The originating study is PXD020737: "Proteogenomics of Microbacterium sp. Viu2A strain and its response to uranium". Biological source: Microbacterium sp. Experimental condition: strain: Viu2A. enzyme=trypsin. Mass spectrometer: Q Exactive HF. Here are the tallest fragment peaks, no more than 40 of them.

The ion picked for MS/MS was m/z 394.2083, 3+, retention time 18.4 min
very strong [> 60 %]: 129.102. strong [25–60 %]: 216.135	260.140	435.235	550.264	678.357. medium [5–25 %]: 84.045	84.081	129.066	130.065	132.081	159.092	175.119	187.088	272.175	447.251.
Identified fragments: 175.119 is y1 +R, 272.175 is y2 +P, 435.235 is y3 +Y, 550.264 is y4 +D, 678.357 is y5 +K, 447.251 is y7 2+ +SK, 260.140 is a2, 216.135 is internal SK, 84.081 is imm K-NH3, 159.092 is imm W
Assignment: TWSKKDYPR, almost certain, 99%
Theoretical neutral mass: 1179.6037 Da; Mass error: -0.5 ppm; Share of listed intensity explained: 61%